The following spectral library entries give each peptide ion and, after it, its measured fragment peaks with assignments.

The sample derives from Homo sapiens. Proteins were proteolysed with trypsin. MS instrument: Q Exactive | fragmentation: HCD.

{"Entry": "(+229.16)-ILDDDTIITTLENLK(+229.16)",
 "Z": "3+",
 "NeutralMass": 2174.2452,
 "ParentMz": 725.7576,
 "mz_array": [110.072, 120.081, 185.092, 187.145, 197.129, 215.140, 230.171, 243.134, 298.176, 343.255, 376.276, 442.732, 451.739, 456.339, 489.361, 499.277, 562.359, 571.369, 586.380, 603.404, 686.394, 714.438, 715.424, 732.447, 746.377, 747.376, 801.421, 845.532, 858.451, 874.474, 884.458, 902.469, 946.580, 971.529, 973.550, 987.558, 997.542, 1015.554, 1047.626, 1128.637],
 "intensity_array": [61, 129, 102, 99, 65, 127, 401, 62, 64, 100, 819, 70, 56, 76, 289, 72, 95, 150, 59, 444, 160, 93, 108, 520, 69, 101, 487, 181, 148, 84, 427, 1000, 124, 76, 75, 129, 143, 667, 146, 134],
 "ann": ["", "", "", "int(TI-CO)", "int(TI-H2O)", "int(TI)", "whole tag", "int(LE)", "", "b1", "y1", "", "", "b2", "y2", "", "", "b3", "y3-NH3", "y3", "b4", "y4-H2O", "y4-NH3", "y4", "", "", "b5", "y5", "", "a6", "b6-H2O", "b6", "y6", "", "", "a7", "b7-H2O", "b7", "y7", "b8"]}
Confidence in the match: almost certain

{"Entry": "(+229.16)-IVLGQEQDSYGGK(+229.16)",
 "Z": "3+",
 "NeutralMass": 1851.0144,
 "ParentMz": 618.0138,
 "mz_array": [100.113, 101.072, 102.056, 110.072, 120.081, 136.076, 154.600, 173.151, 186.088, 230.171, 240.099, 241.082, 315.261, 317.203, 343.255, 376.277, 430.288, 433.299, 442.325, 464.291, 487.308, 490.320, 499.349, 505.320, 555.409, 556.425, 612.431, 629.454, 653.384, 685.408, 712.488, 714.929, 717.402, 740.510, 841.538, 855.446, 869.532, 926.510, 1080.596, 1181.631],
 "intensity_array": [60, 130, 132, 118, 111, 429, 73, 56, 58, 766, 126, 90, 255, 82, 539, 303, 159, 240, 490, 69, 84, 1000, 58, 230, 521, 110, 298, 133, 270, 188, 151, 195, 131, 306, 57, 157, 225, 90, 55, 66],
 "ann": ["", "immonium Q", "immonium E", "", "", "immonium Y", "", "", "int(GQ)", "whole tag", "", "", "a1", "", "b1", "y1", "", "y2", "b2", "", "", "y3", "", "", "b3", "", "b4", "", "y4", "", "", "", "", "", "a6", "y6", "b6", "", "", "b9-H2O"]}
Confidence in the match: almost certain

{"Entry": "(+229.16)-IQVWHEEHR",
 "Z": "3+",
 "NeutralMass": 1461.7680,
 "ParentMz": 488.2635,
 "mz_array": [107.902, 110.072, 111.897, 116.363, 149.843, 159.092, 175.119, 176.735, 189.915, 196.327, 222.162, 230.170, 267.109, 312.176, 343.254, 354.164, 360.279, 376.275, 396.152, 416.233, 441.220, 471.311, 542.381, 552.247, 560.184, 560.393, 570.262, 570.383, 572.272, 598.365, 707.318, 756.450, 801.483, 817.491, 818.491, 819.486, 820.512, 821.499],
 "intensity_array": [56, 1000, 60, 55, 48, 747, 603, 51, 56, 48, 62, 508, 79, 226, 275, 84, 95, 67, 69, 254, 134, 823, 119, 73, 67, 134, 276, 486, 69, 66, 364, 115, 86, 90, 105, 277, 530, 242],
 "ann": ["", "immonium H", "", "", "", "immonium W", "y1", "", "", "", "", "whole tag", "int(HE)", "y2", "b1", "y5 2+", "", "", "int(HEE)", "", "y3", "b2", "a3", "y4-H2O", "", "", "y4", "b3", "", "", "y5", "b4", "", "", "", "", "", ""]}
Confidence in the match: almost certain

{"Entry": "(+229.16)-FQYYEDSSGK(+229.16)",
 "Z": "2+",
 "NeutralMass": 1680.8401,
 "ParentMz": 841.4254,
 "mz_array": [110.071, 136.076, 173.150, 175.119, 175.156, 176.160, 188.160, 230.170, 248.181, 330.234, 331.217, 343.254, 349.244, 358.228, 360.220, 361.182, 369.228, 376.276, 377.239, 393.232, 433.298, 442.321, 464.270, 477.302, 505.296, 520.332, 562.321, 607.362, 611.341, 668.361, 710.409, 787.465, 825.431, 832.430, 851.431, 1075.493, 1522.746, 1523.763, 1524.743, 1525.730],
 "intensity_array": [140, 96, 59, 158, 60, 69, 90, 1000, 71, 79, 97, 79, 67, 219, 81, 82, 134, 193, 131, 88, 84, 68, 110, 95, 240, 58, 93, 162, 133, 103, 56, 140, 57, 62, 65, 120, 71, 121, 125, 174],
 "ann": ["", "immonium Y", "", "", "", "", "", "whole tag", "", "", "", "", "a1", "", "", "", "", "y1", "b1", "", "y2", "", "", "a2", "b2", "y3", "", "y4", "", "b3", "", "", "", "prec-H2O 2+", "y6", "b6", "", "", "", ""]}
Confidence in the match: almost certain